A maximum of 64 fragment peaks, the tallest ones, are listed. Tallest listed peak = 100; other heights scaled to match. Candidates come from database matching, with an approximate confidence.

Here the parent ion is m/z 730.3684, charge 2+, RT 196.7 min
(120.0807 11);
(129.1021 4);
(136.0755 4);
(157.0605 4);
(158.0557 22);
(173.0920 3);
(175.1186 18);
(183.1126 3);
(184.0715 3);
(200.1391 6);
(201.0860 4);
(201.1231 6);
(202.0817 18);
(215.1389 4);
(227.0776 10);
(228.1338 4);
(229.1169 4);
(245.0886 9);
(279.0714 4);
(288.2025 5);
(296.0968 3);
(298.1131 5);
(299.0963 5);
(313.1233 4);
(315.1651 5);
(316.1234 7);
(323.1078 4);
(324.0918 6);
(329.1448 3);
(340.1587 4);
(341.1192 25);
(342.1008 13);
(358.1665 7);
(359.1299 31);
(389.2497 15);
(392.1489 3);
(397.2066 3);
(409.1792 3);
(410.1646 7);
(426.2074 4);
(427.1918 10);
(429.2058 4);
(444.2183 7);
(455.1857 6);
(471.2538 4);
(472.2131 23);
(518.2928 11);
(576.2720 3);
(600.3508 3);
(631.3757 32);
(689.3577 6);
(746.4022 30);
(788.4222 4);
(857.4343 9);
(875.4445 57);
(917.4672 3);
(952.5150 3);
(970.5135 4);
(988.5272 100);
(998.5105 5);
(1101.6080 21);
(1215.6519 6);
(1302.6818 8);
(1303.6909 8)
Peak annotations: y_1+ +R at 175.1186 | y_2+ +L at 288.2025 | y_3+ +T at 389.2497 | y_4+ +E at 518.2928 | y_5+ +L at 631.3757 | y_6+ +D at 746.4022 | y_7+ +E at 875.4445 | y_8+ +L at 988.5272 | y_9+ +I at 1101.6080 | y_10+ +N at 1215.6519 | y_11+ +S at 1302.6818 | b_1+ +[+43.0058]-N at 158.0557 | b_2+ +S at 245.0886 | b_3+ +N at 359.1299 | b_4+ +I at 472.2131 | y_7-H2O+ at 857.4343 | y_8-H2O+ at 970.5135 | b_2-H2O+ at 227.0776 | b_3-H2O+ at 341.1192 | b_3-NH3+ at 342.1008 | b_4-NH3+ at 455.1857 | a_4+ at 444.2183 | int SN-H2O at 184.0715 | int NI-CO at 200.1391 | int DL-CO at 201.1231 | int SN at 202.0817 | int TL at 215.1389 | int NI at 228.1338 | int DL at 229.1169 | int SNI at 315.1651 | y_11+ 13C at 1303.6909
Putative peptide: [+43.0058]-NSNILEDLETLR
How sure: 99%
Also possible: nothing close
Elemental formula: C60H102N18O24
Monoisotopic mass: 1458.7314 Da
Mass error: -6.3 ppm
Backbone bonds with an ion: 11 of 11
Protein: Coatomer subunit delta (ARCN1, P48444)

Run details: organism=Homo sapiens. Experimental condition: run type: fraction series; strain: HEK293; material: cells; dose: 250 µg peptide; fraction: 01. Protease: trypsin. Fragment ions were generated by HCD.